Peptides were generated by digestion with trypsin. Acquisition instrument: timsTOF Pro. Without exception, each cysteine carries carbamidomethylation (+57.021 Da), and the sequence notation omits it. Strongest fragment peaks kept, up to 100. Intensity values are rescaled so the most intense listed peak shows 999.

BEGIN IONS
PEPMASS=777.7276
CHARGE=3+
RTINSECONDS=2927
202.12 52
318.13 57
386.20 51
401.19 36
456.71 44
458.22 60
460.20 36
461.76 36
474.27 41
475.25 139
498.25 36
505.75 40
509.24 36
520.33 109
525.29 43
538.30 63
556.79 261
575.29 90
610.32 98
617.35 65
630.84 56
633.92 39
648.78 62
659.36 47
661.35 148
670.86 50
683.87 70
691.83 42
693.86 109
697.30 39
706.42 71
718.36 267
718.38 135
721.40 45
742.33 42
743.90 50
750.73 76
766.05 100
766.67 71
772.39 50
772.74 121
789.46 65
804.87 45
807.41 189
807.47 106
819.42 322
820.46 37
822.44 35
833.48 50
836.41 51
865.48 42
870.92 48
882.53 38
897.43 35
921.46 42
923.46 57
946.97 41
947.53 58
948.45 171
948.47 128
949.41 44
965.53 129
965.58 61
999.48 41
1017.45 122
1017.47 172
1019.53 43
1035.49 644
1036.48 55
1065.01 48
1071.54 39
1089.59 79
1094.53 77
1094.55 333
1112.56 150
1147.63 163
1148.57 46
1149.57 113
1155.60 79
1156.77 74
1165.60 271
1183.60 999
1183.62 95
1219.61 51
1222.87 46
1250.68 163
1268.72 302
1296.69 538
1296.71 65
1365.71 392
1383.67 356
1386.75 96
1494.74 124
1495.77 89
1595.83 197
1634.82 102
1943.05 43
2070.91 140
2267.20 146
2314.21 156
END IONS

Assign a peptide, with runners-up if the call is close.
VGILHSVTGTM[Oxidation]AISETGSVQAEK, very strong

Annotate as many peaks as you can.
mz,ion
318.13,internal SET
386.20,internal SVQA
458.22,y4-NH3
474.27,b10-H2O^2+
475.25,y4
509.24,y10-H2O^2+
520.33,b5
556.79,b11^2+
610.32,y12^2+
661.35,y6
706.42,b7
718.36,y7
789.46,b8-H2O
804.87,y16-NH3^2+
807.41,b16^2+
807.47,b8
819.42,y8
897.43,y18-H2O^2+
947.53,b10-H2O
948.47,y9
965.53,b10
1017.47,y10-H2O
1019.53,b21-H2O^2+
1035.49,y10
1094.55,b11-H2O
1112.56,b11
1148.57,y11
1165.60,b12-H2O
1183.62,b12
1219.61,y12
1296.69,b13
1365.71,b14-H2O
1494.74,b15-H2O
1595.83,b16-H2O

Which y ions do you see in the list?
y4, y6, y7, y8, y9, y10, y11 and y12.

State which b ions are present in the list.
b5, b7, b8, b10, b11, b12, b13 and b16.

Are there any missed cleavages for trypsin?
No missed sites.